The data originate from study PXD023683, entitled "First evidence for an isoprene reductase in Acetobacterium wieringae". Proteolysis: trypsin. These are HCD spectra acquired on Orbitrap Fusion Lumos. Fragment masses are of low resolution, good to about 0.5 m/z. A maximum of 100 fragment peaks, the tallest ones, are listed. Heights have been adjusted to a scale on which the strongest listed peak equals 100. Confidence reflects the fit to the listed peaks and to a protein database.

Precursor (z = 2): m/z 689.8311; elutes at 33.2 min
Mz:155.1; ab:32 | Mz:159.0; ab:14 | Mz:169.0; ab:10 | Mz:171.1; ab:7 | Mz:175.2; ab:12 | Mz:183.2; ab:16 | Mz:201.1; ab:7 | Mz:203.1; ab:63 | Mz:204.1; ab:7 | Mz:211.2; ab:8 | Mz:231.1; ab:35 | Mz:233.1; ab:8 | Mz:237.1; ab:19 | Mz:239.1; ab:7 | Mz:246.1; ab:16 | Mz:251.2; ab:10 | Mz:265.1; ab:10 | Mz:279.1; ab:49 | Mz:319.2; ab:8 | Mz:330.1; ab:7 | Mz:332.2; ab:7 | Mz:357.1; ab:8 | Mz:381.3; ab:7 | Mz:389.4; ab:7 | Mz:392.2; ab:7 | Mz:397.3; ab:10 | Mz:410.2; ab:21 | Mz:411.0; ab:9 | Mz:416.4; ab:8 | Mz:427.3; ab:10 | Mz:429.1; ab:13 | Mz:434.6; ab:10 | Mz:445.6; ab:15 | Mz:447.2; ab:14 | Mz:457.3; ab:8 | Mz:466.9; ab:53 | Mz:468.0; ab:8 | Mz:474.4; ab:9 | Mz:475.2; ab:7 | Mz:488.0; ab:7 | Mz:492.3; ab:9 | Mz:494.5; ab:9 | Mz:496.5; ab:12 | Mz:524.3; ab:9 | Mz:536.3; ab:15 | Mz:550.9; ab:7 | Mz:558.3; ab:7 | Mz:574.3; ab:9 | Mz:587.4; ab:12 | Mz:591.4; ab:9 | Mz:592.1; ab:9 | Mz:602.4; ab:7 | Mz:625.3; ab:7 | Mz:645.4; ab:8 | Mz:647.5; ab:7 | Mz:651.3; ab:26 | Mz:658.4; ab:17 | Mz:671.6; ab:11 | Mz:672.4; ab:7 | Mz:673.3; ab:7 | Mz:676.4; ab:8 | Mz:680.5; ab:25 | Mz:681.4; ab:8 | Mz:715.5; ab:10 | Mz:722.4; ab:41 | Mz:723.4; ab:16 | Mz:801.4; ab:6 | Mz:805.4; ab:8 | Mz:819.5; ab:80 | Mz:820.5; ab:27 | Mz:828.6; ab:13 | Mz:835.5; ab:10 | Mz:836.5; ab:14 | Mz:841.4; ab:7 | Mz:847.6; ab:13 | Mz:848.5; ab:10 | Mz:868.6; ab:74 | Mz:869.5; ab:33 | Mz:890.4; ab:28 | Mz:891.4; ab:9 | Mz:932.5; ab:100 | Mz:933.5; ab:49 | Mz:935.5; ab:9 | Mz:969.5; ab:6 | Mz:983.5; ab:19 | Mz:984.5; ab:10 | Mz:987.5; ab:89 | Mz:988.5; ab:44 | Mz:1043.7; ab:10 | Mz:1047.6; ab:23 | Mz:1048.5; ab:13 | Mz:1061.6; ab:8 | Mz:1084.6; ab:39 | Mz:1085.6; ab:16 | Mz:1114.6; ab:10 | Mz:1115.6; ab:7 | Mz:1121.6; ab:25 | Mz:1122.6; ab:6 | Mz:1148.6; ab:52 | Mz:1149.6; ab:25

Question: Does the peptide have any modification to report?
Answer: None.

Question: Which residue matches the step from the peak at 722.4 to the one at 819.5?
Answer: Gap: 97.1 | Match: proline (P) | Residue mass: 97.1

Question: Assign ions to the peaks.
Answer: y4+ at 492.3, y5+ at 591.4, y6+ at 722.4, y7+ at 819.5, y7++ at 410.2, y8+ at 890.4, y9+ at 987.5, y10++ at 550.9, b2+ at 279.1, b3+ at 392.2, y5-NH3+ at 574.3, y7-H2O+ at 801.4, y9-H2O+ at 969.5, a2+ at 251.2, y6+ isotope at 723.4, y7+ isotope at 820.5, y8+ isotope at 891.4, y9+ isotope at 988.5

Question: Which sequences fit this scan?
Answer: YDLPAPMVETDK
Reliability: 99%

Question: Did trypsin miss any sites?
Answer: Zero missed sites.